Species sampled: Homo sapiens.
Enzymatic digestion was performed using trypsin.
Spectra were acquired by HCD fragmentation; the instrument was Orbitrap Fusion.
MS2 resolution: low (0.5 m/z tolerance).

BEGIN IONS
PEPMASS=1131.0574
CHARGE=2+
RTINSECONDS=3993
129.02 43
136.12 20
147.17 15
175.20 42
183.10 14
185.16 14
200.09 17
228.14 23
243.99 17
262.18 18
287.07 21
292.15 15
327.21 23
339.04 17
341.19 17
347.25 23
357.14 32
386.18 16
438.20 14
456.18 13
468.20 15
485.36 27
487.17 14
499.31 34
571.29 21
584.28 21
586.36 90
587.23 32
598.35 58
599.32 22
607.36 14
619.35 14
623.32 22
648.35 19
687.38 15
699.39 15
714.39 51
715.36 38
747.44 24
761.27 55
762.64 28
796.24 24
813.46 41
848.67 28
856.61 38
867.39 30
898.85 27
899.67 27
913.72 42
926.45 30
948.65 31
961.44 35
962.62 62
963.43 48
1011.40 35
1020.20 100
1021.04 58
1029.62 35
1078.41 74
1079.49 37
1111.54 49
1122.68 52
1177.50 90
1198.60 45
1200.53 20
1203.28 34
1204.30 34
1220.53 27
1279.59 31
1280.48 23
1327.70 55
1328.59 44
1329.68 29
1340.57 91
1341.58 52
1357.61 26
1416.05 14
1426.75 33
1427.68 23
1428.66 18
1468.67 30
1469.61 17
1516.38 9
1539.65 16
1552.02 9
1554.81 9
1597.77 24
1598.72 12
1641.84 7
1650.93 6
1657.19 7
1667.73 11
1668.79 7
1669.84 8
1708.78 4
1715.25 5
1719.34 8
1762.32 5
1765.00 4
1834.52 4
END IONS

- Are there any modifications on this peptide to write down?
  No, none.

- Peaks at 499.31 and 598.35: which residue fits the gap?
  That is a gap of 99.04, so it matches valine (V) (residue mass 99.07).

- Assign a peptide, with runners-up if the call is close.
  RTQIVYSDDVYKENLVDGF
Probability correct: 0.99

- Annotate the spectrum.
  386.18,b3
499.31,b4
598.35,b5
761.27,b6
1078.41,b9
1177.50,b10
1340.57,b11
1468.67,b12
1597.77,b13
962.62,b16(2+)
129.02,a1
136.12,Imm-Y
599.32,b5 isotope
1079.49,b9 isotope
1341.58,b11 isotope
1469.61,b12 isotope
1598.72,b13 isotope

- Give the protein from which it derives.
  Negative elongation factor E (NELFE, P18615), residues 362 to 380.

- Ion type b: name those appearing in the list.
  b3, b4, b5, b6, b9, b10, b11, b12, b13 and b16.